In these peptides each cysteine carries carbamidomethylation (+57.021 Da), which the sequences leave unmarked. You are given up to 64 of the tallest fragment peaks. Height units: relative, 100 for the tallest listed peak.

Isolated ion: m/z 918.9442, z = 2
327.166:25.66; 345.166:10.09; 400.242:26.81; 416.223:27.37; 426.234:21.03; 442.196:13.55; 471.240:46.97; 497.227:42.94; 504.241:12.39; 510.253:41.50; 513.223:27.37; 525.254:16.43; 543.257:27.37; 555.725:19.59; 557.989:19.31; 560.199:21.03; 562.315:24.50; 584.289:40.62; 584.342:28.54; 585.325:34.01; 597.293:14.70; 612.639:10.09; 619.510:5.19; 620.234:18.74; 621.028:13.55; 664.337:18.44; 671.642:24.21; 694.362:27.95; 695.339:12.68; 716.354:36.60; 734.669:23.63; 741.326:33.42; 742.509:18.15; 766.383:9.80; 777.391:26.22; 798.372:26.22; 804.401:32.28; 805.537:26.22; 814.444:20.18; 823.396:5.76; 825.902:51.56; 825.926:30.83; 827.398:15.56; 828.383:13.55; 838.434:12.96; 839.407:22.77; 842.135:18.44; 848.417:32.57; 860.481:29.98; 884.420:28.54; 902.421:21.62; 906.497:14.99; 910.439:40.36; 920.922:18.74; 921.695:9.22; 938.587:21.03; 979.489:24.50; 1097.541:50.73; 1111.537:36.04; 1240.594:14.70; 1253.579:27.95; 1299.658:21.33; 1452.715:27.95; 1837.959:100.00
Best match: ADPTGAVEGTVIESFTDK
Confidence: very high
Formula: C79H125N19O31; Protein match: Translation initiation factor IF-2, mitochondrial (MTIF2, P46198); Location: 349-366; Organism: Bos taurus; Precursor neutral mass: 1835.874 Da; Order not fixed by the main ion series: A1-D2, V7-G9, T10-V11, I12-E13, F15-K18
Peak labels:
442.196	b5
510.253	y4
513.223	b6
597.293	y5
777.391	y15++
798.372	b9
825.926	y16++
839.407	y7
910.439	p-NH3++
1240.594	b13
1452.715	y14

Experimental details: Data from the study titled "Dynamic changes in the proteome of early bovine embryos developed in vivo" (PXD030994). Material from Bos taurus was analysed. Recorded for this sample: strain: Holstein (donor dams); material: pooled embryos; setting: developed in vivo; time: 8-12 cell stage. Proteins were subjected to digestion with trypsin. Recorded on timsTOF Pro.